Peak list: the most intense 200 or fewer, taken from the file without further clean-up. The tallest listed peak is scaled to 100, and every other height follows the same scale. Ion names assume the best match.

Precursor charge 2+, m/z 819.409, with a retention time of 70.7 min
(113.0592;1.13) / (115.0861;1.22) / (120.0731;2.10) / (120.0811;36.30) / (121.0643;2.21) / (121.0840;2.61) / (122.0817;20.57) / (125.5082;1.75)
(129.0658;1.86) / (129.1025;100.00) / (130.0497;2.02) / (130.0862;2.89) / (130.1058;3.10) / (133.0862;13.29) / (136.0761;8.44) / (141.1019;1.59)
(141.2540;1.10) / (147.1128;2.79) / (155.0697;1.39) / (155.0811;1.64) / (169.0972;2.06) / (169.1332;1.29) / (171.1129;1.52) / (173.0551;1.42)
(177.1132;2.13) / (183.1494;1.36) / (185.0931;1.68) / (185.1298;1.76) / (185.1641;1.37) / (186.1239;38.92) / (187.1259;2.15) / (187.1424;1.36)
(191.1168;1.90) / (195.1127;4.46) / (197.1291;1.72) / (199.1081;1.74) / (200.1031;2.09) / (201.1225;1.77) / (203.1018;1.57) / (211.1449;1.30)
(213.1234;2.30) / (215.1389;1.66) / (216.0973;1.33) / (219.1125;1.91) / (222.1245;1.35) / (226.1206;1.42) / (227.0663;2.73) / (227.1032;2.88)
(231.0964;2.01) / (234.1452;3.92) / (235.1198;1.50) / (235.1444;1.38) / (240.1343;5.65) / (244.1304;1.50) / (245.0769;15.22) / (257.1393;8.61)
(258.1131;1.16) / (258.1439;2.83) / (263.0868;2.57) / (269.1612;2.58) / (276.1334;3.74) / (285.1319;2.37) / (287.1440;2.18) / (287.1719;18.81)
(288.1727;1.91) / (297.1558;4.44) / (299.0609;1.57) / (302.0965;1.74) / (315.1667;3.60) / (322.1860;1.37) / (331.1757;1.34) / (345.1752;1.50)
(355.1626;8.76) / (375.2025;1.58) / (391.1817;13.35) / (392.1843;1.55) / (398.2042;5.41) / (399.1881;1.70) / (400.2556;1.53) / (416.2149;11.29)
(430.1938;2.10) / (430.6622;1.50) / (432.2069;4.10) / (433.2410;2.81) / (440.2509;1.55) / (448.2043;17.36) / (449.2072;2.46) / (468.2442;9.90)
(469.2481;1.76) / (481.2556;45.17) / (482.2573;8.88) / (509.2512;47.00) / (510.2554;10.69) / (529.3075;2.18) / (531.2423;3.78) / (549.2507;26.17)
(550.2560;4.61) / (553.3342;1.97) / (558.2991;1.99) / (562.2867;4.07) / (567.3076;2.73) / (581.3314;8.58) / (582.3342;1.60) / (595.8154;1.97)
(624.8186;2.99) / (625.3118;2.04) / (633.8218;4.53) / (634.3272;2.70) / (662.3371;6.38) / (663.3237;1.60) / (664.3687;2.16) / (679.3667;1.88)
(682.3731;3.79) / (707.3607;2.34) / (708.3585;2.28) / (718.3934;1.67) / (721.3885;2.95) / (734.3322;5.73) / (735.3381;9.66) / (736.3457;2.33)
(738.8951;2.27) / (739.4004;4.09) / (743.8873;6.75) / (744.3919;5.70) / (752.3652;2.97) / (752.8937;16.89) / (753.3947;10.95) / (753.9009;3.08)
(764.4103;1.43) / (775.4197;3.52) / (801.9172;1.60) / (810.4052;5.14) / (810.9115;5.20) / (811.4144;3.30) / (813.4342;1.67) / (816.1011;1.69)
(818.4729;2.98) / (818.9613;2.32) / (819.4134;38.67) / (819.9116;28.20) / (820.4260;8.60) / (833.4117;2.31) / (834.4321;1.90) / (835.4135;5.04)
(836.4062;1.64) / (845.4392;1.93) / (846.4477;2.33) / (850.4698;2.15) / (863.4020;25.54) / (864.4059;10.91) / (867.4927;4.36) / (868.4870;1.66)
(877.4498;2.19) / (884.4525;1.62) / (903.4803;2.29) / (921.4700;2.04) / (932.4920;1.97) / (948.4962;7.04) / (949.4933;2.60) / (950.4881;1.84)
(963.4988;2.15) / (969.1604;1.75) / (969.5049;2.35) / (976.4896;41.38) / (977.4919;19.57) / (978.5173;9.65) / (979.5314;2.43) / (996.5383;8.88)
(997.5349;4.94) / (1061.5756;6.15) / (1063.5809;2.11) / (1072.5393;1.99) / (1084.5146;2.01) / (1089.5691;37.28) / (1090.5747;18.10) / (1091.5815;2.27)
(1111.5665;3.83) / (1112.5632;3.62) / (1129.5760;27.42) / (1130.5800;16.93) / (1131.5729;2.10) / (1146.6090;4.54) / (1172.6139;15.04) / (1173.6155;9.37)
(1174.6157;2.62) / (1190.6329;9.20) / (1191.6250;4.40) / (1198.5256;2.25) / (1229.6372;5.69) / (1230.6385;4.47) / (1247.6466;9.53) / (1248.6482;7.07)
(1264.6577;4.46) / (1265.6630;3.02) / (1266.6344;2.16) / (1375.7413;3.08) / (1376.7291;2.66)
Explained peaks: 263.0868 is y2 +ED, 391.1817 is y3 +K, 448.2043 is y4 +G, 549.2507 is y5 +T, 662.3371 is y6 +I, 775.4197 is y7 +L, 903.4803 is y8 +Q, 1129.5760 is y10 +PE, 1266.6344 is y11 +H, 633.8218 is y11^2+, 707.3607 is y12^2+ +F, 509.2512 is b4, 863.4020 is b7 +PEQ, 432.2069 is b7^2+, 976.4896 is b8 +L, 1089.5691 is b9 +I, 1190.6329 is b10 +T, 595.8154 is b10^2+, 1247.6466 is b11 +G, 1375.7413 is b12 +K, 752.8937 is b13^2+ +E, 245.0769 is y2-H2O, 430.1938 is y4-H2O, 531.2423 is y5-H2O, 1111.5665 is y10-H2O, 624.8186 is y11-H2O^2+, 625.3118 is y11-NH3^2+, 355.1626 is b3-NH3, 1072.5393 is b9-NH3, 1172.6139 is b10-H2O, 1229.6372 is b11-H2O, 679.3667 is b12-H2O^2+, 743.8873 is b13-H2O^2+, 197.1291 is a2, 481.2556 is a4, 835.4135 is a7, 948.4962 is a8, 1061.5756 is a9, 810.4052 is precursor-H2O^2+, 819.4134 is precursor^2+, 186.1239 is int(GK), 187.1424 is int(IT-CO), 199.1081 is int(PE-CO), 215.1389 is int(IT), 227.1032 is int(PE), 235.1198 is int(HP), 240.1343 is int(KE-H2O), 258.1439 is int(KE), 269.1612 is int(TGK-H2O), 287.1719 is int(TGK), 297.1558 is int(GKE-H2O), 315.1667 is int(GKE), 400.2556 is int(ITGK), 416.2149 is int(TGKE), 468.2442 is int(PEQL), 581.3314 is int(PEQLI), 682.3731 is int(PEQLIT), 120.0811 is immonium F, 121.0840 is immonium F isotope, 187.1259 is int(GK) isotope, 288.1727 is int(TGK) isotope, 392.1843 is y3 isotope, 449.2072 is y4 isotope, 469.2481 is int(PEQL) isotope, 482.2573 is a4 isotope, 510.2554 is b4 isotope, 550.2560 is y5 isotope, 582.3342 is int(PEQLI) isotope, 634.3272 is y11^2+ isotope, 744.3919 is b13-H2O^2+ isotope, 753.3947 is b13^2+ isotope, 753.9009 is b13^2+ 2nd isotope, 810.9115 is precursor-H2O^2+ isotope, 811.4144 is precursor-H2O^2+ 2nd isotope, 819.9116 is precursor^2+ isotope, 864.4059 is b7 isotope, 949.4933 is a8 isotope, 950.4881 is a8 2nd isotope, 977.4919 is b8 isotope, 1090.5747 is b9 isotope, 1091.5815 is b9 2nd isotope, 1112.5632 is y10-H2O isotope, 1130.5800 is y10 isotope, 1173.6155 is b10-H2O isotope, 1174.6157 is b10-H2O 2nd isotope, 1230.6385 is b11-H2O isotope, 1248.6482 is b11 isotope
Putative peptide: [-17.0265]-QLFHPEQLITGKED
Assignment confidence: strong
Also possible: [-17.0265]-QIFHPEQLITGKED, very weak
Stretches of unproven order: Q1-L2, P5-E6

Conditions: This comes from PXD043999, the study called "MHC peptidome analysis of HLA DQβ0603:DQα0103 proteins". organism=Homo sapiens. Sample details: material: EBV-transformed B cell line, HLA-DQ peptidome. The peptides were not produced by a protease digestion step. MS instrument: Q Exactive | fragmentation: HCD.